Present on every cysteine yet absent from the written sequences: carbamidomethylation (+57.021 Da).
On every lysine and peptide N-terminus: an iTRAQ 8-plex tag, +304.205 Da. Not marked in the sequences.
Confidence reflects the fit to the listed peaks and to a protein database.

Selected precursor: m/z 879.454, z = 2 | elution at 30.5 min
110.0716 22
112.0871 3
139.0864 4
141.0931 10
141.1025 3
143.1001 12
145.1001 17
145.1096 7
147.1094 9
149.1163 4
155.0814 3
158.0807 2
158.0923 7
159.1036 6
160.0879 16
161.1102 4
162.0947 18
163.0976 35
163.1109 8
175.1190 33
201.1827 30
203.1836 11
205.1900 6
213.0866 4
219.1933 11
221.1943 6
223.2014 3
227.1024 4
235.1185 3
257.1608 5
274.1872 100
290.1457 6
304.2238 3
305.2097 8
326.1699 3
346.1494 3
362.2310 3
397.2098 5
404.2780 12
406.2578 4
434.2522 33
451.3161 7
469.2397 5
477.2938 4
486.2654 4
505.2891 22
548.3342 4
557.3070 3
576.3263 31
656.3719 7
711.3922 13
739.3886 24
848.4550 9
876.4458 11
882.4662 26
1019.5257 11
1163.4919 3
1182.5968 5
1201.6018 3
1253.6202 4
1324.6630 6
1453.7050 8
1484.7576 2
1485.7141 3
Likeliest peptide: EAAYHPEVAPDVR
Certainty: 0.99
Competing matches: none found
Modifications: only the fixed ones | Matched intensity: 61% | Bonds covered: 10 of 12 | Protein: Talin-1 (TLN1, Q9Y490) | Residues: 2221-2233 | Taxon: Homo sapiens
Fragment assignments: [(110.07, "Imm-H"), (112.09, "Imm-R-NH3"), (158.09, "y1-NH3"), (175.12, "y1"), (213.09, "int. PD"), (227.10, "int. PE"), (235.12, "int. HP"), (257.16, "y2-NH3"), (274.19, "y2"), (305.21, "intact tag"), (326.17, "int. PEV"), (397.21, "int. PEVA"), (406.26, "a1"), (434.25, "b1"), (469.24, "y4-NH3"), (477.29, "a2"), (486.27, "y4"), (505.29, "b2"), (548.33, "a3"), (557.31, "y5"), (576.33, "b3"), (656.37, "y6"), (711.39, "a4"), (739.39, "b4"), (848.46, "a5"), (876.45, "b5"), (882.47, "y8"), (1019.53, "y9"), (1182.60, "y10"), (1201.60, "b8"), (1253.62, "y11"), (1324.66, "y12"), (1484.76, "b11")]

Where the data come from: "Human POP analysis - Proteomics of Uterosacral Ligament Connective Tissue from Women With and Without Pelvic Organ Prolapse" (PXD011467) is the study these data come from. Derived from Homo sapiens. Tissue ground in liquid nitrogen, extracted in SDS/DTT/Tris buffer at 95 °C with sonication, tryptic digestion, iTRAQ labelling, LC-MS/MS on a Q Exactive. Sample conditions: material: uterosacral ligament connective tissue. The enzyme used for digestion was trypsin. Instrument = Q Exactive.